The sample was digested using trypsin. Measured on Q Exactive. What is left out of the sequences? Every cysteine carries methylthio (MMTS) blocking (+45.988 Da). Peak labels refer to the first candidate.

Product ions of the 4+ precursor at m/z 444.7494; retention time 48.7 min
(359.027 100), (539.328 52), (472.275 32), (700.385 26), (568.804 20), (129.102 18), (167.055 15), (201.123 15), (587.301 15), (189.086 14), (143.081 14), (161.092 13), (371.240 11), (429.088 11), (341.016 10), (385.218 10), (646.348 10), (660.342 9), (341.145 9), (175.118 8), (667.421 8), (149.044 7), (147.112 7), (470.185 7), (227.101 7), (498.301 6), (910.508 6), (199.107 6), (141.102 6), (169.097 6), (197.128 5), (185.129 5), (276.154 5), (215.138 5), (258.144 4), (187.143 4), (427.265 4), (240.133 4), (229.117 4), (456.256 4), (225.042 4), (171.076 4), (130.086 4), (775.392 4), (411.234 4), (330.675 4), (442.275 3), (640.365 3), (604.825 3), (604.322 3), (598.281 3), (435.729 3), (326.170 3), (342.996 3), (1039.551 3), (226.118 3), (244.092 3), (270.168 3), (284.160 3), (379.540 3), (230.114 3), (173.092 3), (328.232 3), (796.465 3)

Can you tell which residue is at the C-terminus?
Arginine, i.e. R.

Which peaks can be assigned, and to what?
175.118 y1; 371.240 y3; 442.275 y4; 539.328 y5; 270.168 y5^2; 667.421 y6; 796.465 y7; 910.508 y8; 1039.551 y9; 568.804 y10^2; 379.540 y10^3; 604.322 y11^2; 143.081 b2; 385.218 b3; 498.301 b4; 240.133 internal AAP; 341.145 internal PEN; 427.265 internal AK(gg)L; 470.185 internal PENE; 598.281 internal PENEK; 604.825 y11^2 13C

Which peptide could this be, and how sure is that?
AAK(gg)LAAPENEKPAPVR
Confidence: 90%

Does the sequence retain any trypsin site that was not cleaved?
Zero.

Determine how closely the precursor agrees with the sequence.
Theoretical m/z = 444.7495, thus error = -0.3 ppm.

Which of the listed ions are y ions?
y1, y3, y4, y5, y6, y7, y8, y9, y10 and y11.

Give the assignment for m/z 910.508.
At m/z 910.508: y8, corresponding to the last 8 residues (NEKPAPVR), charge 1+.